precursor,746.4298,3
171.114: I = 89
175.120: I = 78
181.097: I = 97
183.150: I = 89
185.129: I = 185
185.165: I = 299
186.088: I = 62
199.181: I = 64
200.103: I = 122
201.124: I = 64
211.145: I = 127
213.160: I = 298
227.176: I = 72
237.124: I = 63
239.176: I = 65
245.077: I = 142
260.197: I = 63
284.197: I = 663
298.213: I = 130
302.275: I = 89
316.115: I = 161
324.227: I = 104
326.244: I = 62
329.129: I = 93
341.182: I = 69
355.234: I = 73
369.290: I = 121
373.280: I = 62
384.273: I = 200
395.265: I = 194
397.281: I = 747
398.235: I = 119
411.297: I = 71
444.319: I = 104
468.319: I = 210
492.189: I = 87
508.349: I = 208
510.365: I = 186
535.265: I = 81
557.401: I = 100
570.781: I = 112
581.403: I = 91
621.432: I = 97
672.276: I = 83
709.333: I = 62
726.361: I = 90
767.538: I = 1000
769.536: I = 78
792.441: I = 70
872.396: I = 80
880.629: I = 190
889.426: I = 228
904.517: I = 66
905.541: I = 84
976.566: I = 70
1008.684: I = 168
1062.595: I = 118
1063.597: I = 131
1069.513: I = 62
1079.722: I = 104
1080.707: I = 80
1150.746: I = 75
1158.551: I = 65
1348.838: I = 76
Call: LVANPGC(+71.04)YPTAAQLPLIALLK
Confidence in the match: 70%
Competing matches: something unlisted (30%)
Precursor neutral mass: 2236.268 Da
Matched peaks: y7 = 767.538; b3 = 284.197; a2 = 185.165; b2 = 213.160; b8 = 889.426; PLIAL internal = 508.349; y7++ = 384.273; PLIA internal = 395.265; y8 = 880.629; IA internal = 185.129; y9 = 1008.684; LIA internal = 298.213; LP internal = 211.145; AQ internal = 200.103; b4 = 398.235; y20++ = 1062.595; y10 = 1079.722; y4 = 444.319; LPL internal = 324.227; y5 = 557.401; PLIALL internal = 621.432; PGC(+71.04) internal = 329.129; b7 = 726.361; VA internal = 171.114; LP-CO internal = 183.150; PGC(+71.04)Y internal = 492.189; b8-NH3 = 872.396; y13 = 1348.838; y11 = 1150.746; LI internal = 227.176; LIAL internal = 411.297; PTAA internal = 341.182; b11 = 1158.551; LI-CO internal = 199.181; y2 = 260.197; b7-NH3 = 709.333; y3 = 373.280; b10-H2O = 1069.513; AN internal = 186.088

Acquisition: Species: Ectocarpus siliculosus. Sample details: strain: Ec32; material: histones from isolated nuclei; extract: acid-extracted histones, SDS-PAGE gel band, protease digest. Digest: trypsin. MS/MS on Q Exactive HF-X, fragmentation by HCD.